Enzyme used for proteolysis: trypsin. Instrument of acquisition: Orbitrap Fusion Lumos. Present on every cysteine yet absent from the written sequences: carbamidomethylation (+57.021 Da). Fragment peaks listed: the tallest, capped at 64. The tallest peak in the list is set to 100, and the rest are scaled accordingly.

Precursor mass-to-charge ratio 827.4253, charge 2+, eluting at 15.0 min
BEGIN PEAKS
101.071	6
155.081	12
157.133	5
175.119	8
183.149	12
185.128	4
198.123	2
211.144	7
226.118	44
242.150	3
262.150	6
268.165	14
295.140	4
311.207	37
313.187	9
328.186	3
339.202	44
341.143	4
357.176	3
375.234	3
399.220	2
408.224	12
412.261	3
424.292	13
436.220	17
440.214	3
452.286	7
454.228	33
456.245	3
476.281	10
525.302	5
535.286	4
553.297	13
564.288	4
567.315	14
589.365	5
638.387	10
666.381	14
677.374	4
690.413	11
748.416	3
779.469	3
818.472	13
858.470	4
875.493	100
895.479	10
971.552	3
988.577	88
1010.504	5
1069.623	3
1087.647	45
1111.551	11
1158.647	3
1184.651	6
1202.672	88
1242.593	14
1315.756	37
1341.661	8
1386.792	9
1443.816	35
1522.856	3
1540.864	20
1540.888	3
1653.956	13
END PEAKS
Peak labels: 1242.593 [y10] | 1111.551 [y9] | 895.479 [y7] | 313.187 [b3] | 1341.661 [y11] | 175.119 [y1] | 101.071 [imm. Q] | 1010.504 [y8] | 157.133 [a2] | 677.374 [y5] | 564.288 [y4] | 185.128 [b2] | 748.416 [y6]
Call: ALQVMTDFAIQFNR
Chance of being right: 90%
Modified residues: none
Elemental formula: C74H116N20O21S
Monoisotopic mass: 1652.8345 Da
Backbone bonds with an ion: 10 of 13
Order not shown by the fragments: A1-L2, Q11-N13